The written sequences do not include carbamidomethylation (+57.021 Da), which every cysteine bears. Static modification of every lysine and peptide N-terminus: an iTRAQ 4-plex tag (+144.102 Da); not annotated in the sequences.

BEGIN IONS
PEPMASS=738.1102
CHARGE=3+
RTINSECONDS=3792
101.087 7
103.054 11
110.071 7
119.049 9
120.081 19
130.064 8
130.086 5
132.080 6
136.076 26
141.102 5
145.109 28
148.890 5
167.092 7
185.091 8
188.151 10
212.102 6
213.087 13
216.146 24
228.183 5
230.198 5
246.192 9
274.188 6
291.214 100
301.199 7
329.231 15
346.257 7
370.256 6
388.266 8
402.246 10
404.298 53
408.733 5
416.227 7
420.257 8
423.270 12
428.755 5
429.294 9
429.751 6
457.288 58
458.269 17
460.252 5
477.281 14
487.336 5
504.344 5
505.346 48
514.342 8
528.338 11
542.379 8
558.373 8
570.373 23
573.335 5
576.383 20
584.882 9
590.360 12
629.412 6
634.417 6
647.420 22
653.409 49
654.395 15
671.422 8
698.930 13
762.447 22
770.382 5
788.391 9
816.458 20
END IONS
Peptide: DTVIKPLLVEPEGLEK - 99%
Formula: C93[13C]9H174N21[15N]3O29; Calculated mass: 2211.3092 Da; Mass error: -0.2 ppm; Matched intensity: 27%; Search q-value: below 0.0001; Protein: Alpha-2-macroglobulin (A2M, P01023); Species: Homo sapiens; Residues the ladder does not order: D1-V3, P6-L7, P11-E12, G13-L14
Fragment matches: y1 291.214, y2 420.257, y4 590.360, y6 816.458, y6++ 408.733, b3 460.252, b4 573.335, b5++ 423.270, b7++ 528.338, b8++ 584.882, b9++ 634.417, b10++ 698.930, y1-NH3 274.188, y2-H2O 402.246, tag ion 145.109

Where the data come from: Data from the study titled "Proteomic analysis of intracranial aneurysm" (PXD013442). Species: Homo sapiens. The enzyme used for digestion was trypsin. These are HCD spectra acquired on LTQ Orbitrap.